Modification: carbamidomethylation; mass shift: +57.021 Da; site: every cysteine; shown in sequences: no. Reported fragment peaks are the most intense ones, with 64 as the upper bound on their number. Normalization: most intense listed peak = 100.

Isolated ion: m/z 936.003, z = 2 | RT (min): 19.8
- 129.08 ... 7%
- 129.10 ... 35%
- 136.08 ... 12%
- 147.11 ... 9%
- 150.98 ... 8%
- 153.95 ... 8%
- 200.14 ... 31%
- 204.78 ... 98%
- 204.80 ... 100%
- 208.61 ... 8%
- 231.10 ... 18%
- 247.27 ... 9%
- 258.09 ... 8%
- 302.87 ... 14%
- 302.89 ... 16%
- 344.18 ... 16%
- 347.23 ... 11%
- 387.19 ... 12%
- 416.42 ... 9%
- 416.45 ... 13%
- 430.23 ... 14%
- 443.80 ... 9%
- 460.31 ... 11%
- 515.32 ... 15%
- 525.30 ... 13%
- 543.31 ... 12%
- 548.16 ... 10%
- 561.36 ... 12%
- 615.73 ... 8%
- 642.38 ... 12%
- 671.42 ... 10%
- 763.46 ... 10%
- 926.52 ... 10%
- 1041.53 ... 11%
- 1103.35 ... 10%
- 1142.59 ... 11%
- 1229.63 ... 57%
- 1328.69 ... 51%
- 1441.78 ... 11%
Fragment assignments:
147.11	y1 +K
347.23	y3 +TV
460.31	y4 +L
561.36	y5 +T
763.46	y7 +TT
926.52	y8 +Y
1041.53	y9 +D
1142.59	y10 +T
1229.63	y11 +S
1328.69	y12 +V
1441.78	y13 +I
200.14	b2 +AK
430.23	b4 +TE
543.31	b5 +I
642.38	b6 +V
129.10	y1-H2O
525.30	b5-H2O
515.32	a5
231.10	int TE
344.18	int TEI
136.08	immonium Y
Ranking:
1. AKTEIVSTDYTTTLTVK (prob. 99%)
Elemental formula: C82H139N19O30 | Explained intensity: 52% | Bonds covered: 12 of 16 | Source protein: Titin (Ttn, A2ASS6) | Location: 27623-27639 | Protein's organism: Mus musculus

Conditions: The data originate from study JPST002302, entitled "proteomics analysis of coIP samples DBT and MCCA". Biological source: Mus musculus. The sample: genotype: wild type; treatment: anti-MCCA antibody pull-down. Protease for the digest: trypsin. Mass spectrometer: Q Exactive. Fragmentation method: HCD.